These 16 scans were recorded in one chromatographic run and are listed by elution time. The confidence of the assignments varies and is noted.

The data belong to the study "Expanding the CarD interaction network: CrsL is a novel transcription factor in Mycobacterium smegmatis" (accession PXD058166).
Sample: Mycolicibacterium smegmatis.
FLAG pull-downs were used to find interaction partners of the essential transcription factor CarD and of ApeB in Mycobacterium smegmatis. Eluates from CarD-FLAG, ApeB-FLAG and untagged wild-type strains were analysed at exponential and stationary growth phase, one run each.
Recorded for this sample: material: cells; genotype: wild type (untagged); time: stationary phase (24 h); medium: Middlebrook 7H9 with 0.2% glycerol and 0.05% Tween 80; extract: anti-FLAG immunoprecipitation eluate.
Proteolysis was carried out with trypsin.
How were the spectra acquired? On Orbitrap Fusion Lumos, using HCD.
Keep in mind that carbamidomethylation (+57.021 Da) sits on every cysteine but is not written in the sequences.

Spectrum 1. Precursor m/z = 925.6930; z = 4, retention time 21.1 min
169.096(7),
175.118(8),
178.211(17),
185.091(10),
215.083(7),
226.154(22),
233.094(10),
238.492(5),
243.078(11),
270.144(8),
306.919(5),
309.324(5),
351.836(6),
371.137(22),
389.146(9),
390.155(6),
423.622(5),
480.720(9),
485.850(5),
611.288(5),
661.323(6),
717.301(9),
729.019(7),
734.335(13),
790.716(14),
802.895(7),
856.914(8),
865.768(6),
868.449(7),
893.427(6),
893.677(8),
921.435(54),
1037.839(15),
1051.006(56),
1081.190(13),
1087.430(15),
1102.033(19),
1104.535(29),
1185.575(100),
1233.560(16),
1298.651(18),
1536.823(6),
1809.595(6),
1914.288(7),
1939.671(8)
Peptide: EMQAESKGDEPKPATPIASERVDTTAPEQQSTDR, 90%
Mods: none
Molecular formula: C151H247N45O61S
Protein match: Sec-independent protein translocase protein TatA (tatA, A0QZ40)
Residues whose order the peaks leave open: M2-Q3, A4-E5, S6-E10, P11-K12, P13-T15, P16-D23, T24-A26, P27-E28, Q29-D33
Matched peaks: y1 at 175.118, y6 at 734.335, y8++ at 480.720, y11 at 1233.560, y19++ at 1051.006, y22++ at 1185.575, y22+++ at 790.716, y24+++ at 865.768, y29+++ at 1037.839, y31+++ at 1104.535, y33++++ at 893.427, b3 at 389.146, b2-H2O at 243.078, b3-H2O at 371.137, b10-H2O at 1087.430, a2 at 233.094, parent-NH3++++ at 921.435, int. PA at 169.096, int. PK at 226.154, int. PAT at 270.144, y33++++ isotope at 893.677

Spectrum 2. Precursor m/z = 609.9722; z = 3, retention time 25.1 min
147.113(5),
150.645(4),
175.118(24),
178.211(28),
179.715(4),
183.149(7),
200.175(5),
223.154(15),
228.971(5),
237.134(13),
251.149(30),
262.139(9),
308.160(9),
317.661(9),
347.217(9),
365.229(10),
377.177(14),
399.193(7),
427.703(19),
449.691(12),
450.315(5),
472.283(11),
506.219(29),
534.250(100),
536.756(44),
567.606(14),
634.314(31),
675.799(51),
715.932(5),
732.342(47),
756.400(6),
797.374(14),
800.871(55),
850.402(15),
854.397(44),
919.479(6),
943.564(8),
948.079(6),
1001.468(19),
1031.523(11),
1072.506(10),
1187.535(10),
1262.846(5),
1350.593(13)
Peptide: KVHLYDAFGYKESDR, 99%
Mods: none
Molecular formula: C83H122N22O25
Protein match: Nitrilase/cyanide hydratase and apolipoprotein N-acyltransferase (MSMEG_3347, A0QXL6)
Residues whose order the peaks leave open: S13-D14
Matched peaks: y1 at 175.118, y3 at 377.177, y4 at 506.219, y5 at 634.314, y5++ at 317.661, y6 at 797.374, y6++ at 399.193, y7 at 854.397, y7++ at 427.703, y8 at 1001.468, y9 at 1072.506, y9++ at 536.756, y10 at 1187.535, y11 at 1350.593, y11++ at 675.799, y12++ at 732.342, y13++ at 800.871, y13+++ at 534.250, y14++ at 850.402, b3 at 365.229, b6 at 756.400, b9 at 1031.523, b3-H2O at 347.217, a2 at 200.175, int. HL-CO at 223.154, int. VH at 237.134, int. HL at 251.149

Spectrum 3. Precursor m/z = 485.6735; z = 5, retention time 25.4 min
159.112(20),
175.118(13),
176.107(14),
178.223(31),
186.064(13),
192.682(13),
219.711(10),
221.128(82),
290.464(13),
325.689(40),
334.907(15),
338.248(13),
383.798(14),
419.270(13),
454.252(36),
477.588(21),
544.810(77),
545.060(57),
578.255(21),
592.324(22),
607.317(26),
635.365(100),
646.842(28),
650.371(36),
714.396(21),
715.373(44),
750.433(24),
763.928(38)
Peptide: TFPRPALIVHGGRDTGVPVAHAR, 60%
Matched peaks: y1 at 175.118, y4 at 454.252, y6 at 650.371, y6++ at 325.689, y13++ at 646.842, y14++ at 715.373, b17+++ at 592.324, a2 at 221.128

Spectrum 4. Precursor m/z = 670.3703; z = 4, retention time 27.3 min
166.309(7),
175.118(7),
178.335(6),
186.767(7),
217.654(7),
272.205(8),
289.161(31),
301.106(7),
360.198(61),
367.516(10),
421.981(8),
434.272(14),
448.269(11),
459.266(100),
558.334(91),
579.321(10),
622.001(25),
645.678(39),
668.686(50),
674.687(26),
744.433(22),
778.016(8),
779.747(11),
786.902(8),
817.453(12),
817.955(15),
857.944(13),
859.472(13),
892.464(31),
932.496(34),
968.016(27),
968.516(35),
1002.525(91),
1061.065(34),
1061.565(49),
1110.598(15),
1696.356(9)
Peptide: ITKREPAVAGDRPELTEASVVVAGGR, 90%
Mods: none
Molecular formula: C114H196N36O38
Protein match: Electron transfer flavoprotein alpha-subunit (etfA, I7FZT6)
Residues whose order the peaks leave open: I1-V8, A9-L15, T16-E17
Matched peaks: y1 at 175.118, y3 at 289.161, y4 at 360.198, y5 at 459.266, y6 at 558.334, y8 at 744.433, y18++ at 892.464, b8++ at 448.269, b15++ at 817.453, b17++ at 932.496, b17+++ at 622.001, b18++ at 968.016, b18+++ at 645.678, b19+++ at 674.687, b20++ at 1061.065, b21++ at 1110.598, y20-H2O++ at 968.516, b19-H2O++ at 1002.525, b15++ isotope at 817.955, b20++ isotope at 1061.565

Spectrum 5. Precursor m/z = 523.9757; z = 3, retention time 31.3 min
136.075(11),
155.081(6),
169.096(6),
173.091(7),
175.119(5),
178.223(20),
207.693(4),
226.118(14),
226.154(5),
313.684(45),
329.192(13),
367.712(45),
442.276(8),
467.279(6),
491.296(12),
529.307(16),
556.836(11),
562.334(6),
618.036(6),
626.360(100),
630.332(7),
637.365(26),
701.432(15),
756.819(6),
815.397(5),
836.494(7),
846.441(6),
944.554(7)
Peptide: ATAPKPAPPLPSLPGR, 99%
Mods: none
Molecular formula: C72H120N20O19
Protein match: Signal peptide peptidase SppA, 67K type (sppA, A0QSH0)
Residues whose order the peaks leave open: A1-T2, A3-A7, P9-L10, P14-G15
Matched peaks: y1 at 175.119, y3 at 329.192, y4 at 442.276, y5 at 529.307, y6 at 626.360, y6++ at 313.684, y8 at 836.494, y9++ at 467.279, b2 at 173.091, b7 at 637.365, b8++ at 367.712, b10 at 944.554, b2-H2O at 155.081, b3-H2O at 226.118, int. AP at 169.096, int. PK at 226.154, int. PKPAP at 491.296

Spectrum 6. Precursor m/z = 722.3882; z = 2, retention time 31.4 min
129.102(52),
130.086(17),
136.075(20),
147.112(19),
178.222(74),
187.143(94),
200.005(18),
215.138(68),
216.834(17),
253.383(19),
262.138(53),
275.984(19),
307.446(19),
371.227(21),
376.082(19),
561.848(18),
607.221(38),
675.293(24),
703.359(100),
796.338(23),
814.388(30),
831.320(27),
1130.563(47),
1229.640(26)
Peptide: TIVGLEQPDSGTVK, 90%
Mods: none
Molecular formula: C62H106N16O23
Protein match: Energy-dependent translational throttle protein EttA (ettA, I7FI28)
Residues whose order the peaks leave open: T1-I2, L5-Q7, P8-V13
Matched peaks: y1 at 147.112, y7 at 703.359, y11 at 1130.563, y12 at 1229.640, b2 at 215.138, b4 at 371.227, y1-H2O at 129.102, y1-NH3 at 130.086, y8-NH3 at 814.388, a2 at 187.143

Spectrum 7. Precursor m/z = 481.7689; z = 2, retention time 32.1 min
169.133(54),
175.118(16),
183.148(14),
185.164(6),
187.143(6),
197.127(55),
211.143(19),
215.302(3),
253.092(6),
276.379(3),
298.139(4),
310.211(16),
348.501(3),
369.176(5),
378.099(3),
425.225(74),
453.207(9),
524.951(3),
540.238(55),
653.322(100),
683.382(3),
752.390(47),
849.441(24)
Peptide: IPVISYDR, 99%
Mods: none
Molecular formula: C44H71N11O13
Protein match: ABC transporter (MSMEG_1704, A0QT42)
Residues whose order the peaks leave open: Y6-D7
Matched peaks: y1 at 175.118, y3 at 453.207, y4 at 540.238, y5 at 653.322, y6 at 752.390, y7 at 849.441, y7++ at 425.225, b2 at 211.143, b3 at 310.211, a2 at 183.148, int. PV-CO at 169.133, int. PV at 197.127

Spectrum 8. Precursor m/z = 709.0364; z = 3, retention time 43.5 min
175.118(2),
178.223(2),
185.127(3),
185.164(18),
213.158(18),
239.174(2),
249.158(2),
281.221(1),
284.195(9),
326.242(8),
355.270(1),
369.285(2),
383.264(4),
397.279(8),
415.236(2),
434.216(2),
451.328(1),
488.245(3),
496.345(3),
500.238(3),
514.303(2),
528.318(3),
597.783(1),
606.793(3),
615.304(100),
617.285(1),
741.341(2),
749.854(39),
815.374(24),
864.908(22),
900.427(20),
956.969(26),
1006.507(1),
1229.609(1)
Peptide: IVLAVMPGDPGRDAAVEQMR, 90%
Mods: none
Molecular formula: C90H153N27O28S2
Protein match: Decaprenylphosphoryl-2-keto-beta-D-erythro-pentose reductase (dprE2, A0R610)
Residues whose order the peaks leave open: P7-D9, P10-E17, Q18-M19
Matched peaks: y1 at 175.118, y3 at 434.216, y11 at 1229.609, y11++ at 615.304, y14++ at 749.854, y15++ at 815.374, y16++ at 864.908, y17++ at 900.427, y18++ at 956.969, y19++ at 1006.507, b2 at 213.158, b3 at 326.242, b4 at 397.279, b5 at 496.345, y11-NH3++ at 606.793, y14-NH3++ at 741.341, a2 at 185.164, a4 at 369.285, int. LA at 185.127, int. VLA at 284.195, int. VLAV at 383.264, int. LAVM at 415.236

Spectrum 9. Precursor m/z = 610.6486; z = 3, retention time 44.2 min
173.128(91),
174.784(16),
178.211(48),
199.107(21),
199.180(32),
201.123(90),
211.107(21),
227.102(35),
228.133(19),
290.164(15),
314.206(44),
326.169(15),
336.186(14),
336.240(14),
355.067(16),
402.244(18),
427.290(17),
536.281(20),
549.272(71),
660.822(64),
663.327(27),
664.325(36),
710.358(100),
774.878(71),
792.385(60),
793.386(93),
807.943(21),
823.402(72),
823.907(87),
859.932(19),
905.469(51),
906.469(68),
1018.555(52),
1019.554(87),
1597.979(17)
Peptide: IAPEVVEFWQGRENR, 90%
Mods: none
Molecular formula: C82H124N24O24
Protein match: Pyridoxine/pyridoxamine 5'-phosphate oxidase (pdxH, A0R420)
Residues whose order the peaks leave open: I1-A2, V6-R15
Matched peaks: y10++ at 660.822, y11++ at 710.358, y12++ at 774.878, y13++ at 823.402, y13+++ at 549.272, y13++ isotope at 823.907

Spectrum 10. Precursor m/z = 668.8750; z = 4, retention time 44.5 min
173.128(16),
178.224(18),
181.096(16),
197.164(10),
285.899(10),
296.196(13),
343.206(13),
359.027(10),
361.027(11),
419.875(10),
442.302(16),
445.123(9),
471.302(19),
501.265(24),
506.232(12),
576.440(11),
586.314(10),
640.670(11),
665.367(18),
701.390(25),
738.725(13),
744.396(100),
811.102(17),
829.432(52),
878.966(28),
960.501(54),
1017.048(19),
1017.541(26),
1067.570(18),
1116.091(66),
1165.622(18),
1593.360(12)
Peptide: KITVPTLYVWSDRDIAITEKPAR, 90%
Mods: none
Molecular formula: C122H198N32O35
Protein match: Hydrolase, alpha/beta fold family protein (MSMEG_3287, A0QXG0)
Residues whose order the peaks leave open: K1-I2, T3-V4, W10-I17, T18-E19, P21-R23
Matched peaks: y3 at 343.206, y4 at 471.302, y6 at 701.390, y14++ at 829.432, y15++ at 878.966, y15+++ at 586.314, y16++ at 960.501, y16+++ at 640.670, y17++ at 1017.048, y18++ at 1067.570, y19++ at 1116.091, y19+++ at 744.396, y21+++ at 811.102, b4 at 442.302, b20++ at 1165.622, y17++ isotope at 1017.541

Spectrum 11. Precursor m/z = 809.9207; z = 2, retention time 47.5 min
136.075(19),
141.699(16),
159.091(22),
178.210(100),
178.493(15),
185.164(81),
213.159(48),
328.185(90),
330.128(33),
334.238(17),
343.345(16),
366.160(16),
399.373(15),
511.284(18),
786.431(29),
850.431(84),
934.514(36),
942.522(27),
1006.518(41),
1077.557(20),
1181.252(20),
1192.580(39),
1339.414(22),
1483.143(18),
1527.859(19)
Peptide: LVDVDAGVSLDQLM[+15.9949]K, 90%
Mods: oxidation on M14
Molecular formula: C69H119N17O25S
Protein match: Decaprenylphosphoryl-beta-D-ribose oxidase (dprE1, A0R607)
Residues whose order the peaks leave open: L1-V2, G7-V8, S9-K15
Matched peaks: y7 at 850.431, y9 at 1006.518, y10 at 1077.557, y11 at 1192.580, b2 at 213.159, b3 at 328.185, y7-CH4SO at 786.431, y9-CH4SO at 942.522, a2 at 185.164, int. DVD at 330.128

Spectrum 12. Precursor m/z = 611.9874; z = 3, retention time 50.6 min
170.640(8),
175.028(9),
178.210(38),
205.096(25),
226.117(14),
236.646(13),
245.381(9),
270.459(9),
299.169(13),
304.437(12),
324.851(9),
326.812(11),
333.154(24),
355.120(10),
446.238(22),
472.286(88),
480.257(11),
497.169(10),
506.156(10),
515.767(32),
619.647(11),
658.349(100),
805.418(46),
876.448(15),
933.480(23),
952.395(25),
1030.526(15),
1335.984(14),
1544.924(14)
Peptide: FGQIIASSPGAFGEPLSR, 99%
Mods: none
Molecular formula: C83H128N22O25
Protein match: Bbc-1 (MSMEI_1315, I7FFZ0)
Residues whose order the peaks leave open: F1-G2, I5-S8, G13-E14, P15-R18
Matched peaks: y4 at 472.286, y4++ at 236.646, y6 at 658.349, y7 at 805.418, y8 at 876.448, y9 at 933.480, y10 at 1030.526, y10++ at 515.767, b2 at 205.096, b3 at 333.154, b4 at 446.238, int. PGA at 226.117, int. GQI at 299.169

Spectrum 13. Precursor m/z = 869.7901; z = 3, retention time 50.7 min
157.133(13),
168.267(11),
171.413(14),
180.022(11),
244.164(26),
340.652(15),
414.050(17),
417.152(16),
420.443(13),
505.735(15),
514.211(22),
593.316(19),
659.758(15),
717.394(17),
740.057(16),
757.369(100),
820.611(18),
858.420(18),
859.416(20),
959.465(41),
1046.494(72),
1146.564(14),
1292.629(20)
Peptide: AIKPSYGLAEATLFVSTTPSAEEPK, 90%
Mods: none
Molecular formula: C118H187N27O39
Protein match: Long-chain-fatty-acid--AMP ligase FadD32 (fadD32, A0R618)
Residues whose order the peaks leave open: A1-G7, L8-L13, F14-V15, P19-E23, P24-K25
Matched peaks: y2 at 244.164, y7 at 757.369, y8 at 858.420, y9 at 959.465, y10 at 1046.494, y12 at 1292.629, b7 at 717.394, a2 at 157.133, int. PSAEE at 514.211

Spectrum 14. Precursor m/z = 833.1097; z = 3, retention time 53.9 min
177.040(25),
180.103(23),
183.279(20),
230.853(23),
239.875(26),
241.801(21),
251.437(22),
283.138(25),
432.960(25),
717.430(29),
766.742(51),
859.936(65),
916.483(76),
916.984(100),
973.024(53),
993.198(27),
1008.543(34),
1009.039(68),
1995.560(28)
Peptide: AGAPGQALLSAADLAVGYRGGPVTER, 60%
Matched peaks: y17++ at 859.936, y18++ at 916.483, y19++ at 973.024, y23+++ at 766.742, b12 at 1008.543, int. PGQ at 283.138, y18++ isotope at 916.984

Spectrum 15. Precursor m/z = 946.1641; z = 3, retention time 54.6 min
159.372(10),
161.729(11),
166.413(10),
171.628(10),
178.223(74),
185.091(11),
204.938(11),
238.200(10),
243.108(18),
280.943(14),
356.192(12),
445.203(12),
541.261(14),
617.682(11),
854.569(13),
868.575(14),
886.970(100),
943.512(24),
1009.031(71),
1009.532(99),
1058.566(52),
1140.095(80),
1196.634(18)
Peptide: TTNQLYVMLPGSNQLRPVYNLTSAR, 90%
Mods: none
Molecular formula: C124H202N36O38S
Protein match: ESX-1 secretion system ATPase EccB1 (eccB1, A0QNJ0)
Residues whose order the peaks leave open: T1-Q4, P10-R25
Matched peaks: y16++ at 886.970, y17++ at 943.512, y18++ at 1009.031, y19++ at 1058.566, y20++ at 1140.095, y21++ at 1196.634, b4 at 445.203, b2-H2O at 185.091, b5-NH3 at 541.261, int. NQ at 243.108, int. NQL at 356.192, y18++ isotope at 1009.532

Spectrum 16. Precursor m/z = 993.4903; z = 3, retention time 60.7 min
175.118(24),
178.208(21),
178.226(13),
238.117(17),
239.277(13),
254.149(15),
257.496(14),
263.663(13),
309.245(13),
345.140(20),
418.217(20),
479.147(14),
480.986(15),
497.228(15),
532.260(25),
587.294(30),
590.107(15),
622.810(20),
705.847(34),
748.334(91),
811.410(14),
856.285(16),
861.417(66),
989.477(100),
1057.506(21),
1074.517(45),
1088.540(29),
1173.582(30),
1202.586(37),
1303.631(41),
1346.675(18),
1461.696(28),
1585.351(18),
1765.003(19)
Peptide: ATGDVFNQAGLVATTASATNVQLSENGWR, 90%
Mods: none
Molecular formula: C127H200N38O45
Residues whose order the peaks leave open: A1-D4, V5-L11, A13-A16, S17-A18, S24-E25, G27-W28
Matched peaks: y1 at 175.118, y3 at 418.217, y4 at 532.260, y6 at 748.334, y7 at 861.417, y8 at 989.477, y9 at 1088.540, y10 at 1202.586, y11 at 1303.631, y13 at 1461.696, b4 at 345.140, b11 at 1074.517, b12 at 1173.582